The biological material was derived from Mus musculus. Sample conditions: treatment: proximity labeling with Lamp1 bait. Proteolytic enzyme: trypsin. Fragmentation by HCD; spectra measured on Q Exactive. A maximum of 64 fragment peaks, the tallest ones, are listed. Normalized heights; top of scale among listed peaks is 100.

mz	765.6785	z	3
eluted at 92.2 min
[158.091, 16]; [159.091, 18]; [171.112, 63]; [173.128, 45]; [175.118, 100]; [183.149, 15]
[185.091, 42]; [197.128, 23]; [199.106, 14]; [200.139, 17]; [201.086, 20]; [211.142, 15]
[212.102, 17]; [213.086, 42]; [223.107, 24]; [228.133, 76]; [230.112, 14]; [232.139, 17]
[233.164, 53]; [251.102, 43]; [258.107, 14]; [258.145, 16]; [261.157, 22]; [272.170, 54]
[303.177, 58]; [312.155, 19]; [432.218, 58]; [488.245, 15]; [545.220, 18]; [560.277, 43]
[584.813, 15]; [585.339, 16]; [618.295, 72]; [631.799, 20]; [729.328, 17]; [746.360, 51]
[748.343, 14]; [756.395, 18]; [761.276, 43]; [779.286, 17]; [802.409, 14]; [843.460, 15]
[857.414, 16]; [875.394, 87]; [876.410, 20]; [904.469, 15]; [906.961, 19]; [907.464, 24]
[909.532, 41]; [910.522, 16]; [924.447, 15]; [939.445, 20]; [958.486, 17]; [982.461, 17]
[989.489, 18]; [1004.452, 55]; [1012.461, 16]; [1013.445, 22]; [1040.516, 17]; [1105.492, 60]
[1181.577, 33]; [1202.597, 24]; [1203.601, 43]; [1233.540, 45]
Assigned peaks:
| m/z | ion |
|---|---|
| 175.118 | y1 |
| 875.394 | y7 |
| 618.295 | y5 |
| 171.112 | b2 |
| 1105.492 | y9 |
| 432.218 | y4 |
| 303.177 | y3 |
| 1004.452 | y8 |
| 746.360 | y6 |
| 1233.540 | y10 |
| 159.091 | immonium W |
| 545.220 | PSSASD internal |
| 232.139 | y2 |
| 729.328 | y6-NH3 |
| 158.091 | y1-NH3 |
| 258.107 | EAG internal |
Sequence: GLPSSASDM[Oxidation]SLQTEEQWEAGR
ID confidence: secure
Elemental formula: C94H147N27O38S
Share of listed intensity explained: 39%
Cleavages seen: 11 of 20
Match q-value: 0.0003
Protein's organism: Mus musculus
Precursor neutral mass: 2294.014 Da
Order not shown by the fragments: G1-L2, P3-L11